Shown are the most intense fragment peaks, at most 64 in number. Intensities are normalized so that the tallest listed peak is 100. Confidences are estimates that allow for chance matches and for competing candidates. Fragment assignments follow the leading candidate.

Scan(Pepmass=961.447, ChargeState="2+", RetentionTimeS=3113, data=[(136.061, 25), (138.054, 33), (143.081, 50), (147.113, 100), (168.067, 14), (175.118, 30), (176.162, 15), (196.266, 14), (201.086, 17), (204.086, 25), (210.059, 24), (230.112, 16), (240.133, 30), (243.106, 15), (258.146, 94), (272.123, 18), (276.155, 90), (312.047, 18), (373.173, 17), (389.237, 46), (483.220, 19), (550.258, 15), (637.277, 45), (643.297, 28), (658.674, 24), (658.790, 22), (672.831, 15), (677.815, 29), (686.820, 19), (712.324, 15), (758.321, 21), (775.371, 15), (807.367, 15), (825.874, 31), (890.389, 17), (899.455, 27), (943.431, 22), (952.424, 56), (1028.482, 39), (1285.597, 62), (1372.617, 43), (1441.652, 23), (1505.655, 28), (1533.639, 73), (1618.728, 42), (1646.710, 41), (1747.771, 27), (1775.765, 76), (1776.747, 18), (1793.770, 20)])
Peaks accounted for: none
Sequences that fit: unidentified
Neutral mass: 1920.879 Da

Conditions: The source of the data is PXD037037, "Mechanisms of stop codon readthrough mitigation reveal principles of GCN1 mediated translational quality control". The study's record names Caenorhabditis elegans and Homo sapiens. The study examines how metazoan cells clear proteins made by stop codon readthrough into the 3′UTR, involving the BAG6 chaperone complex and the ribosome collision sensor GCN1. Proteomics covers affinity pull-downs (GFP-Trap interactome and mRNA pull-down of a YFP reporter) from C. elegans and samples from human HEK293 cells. Enzymatic digestion was performed using trypsin. The instrument was Q Exactive HF, and the fragmentation method was HCD.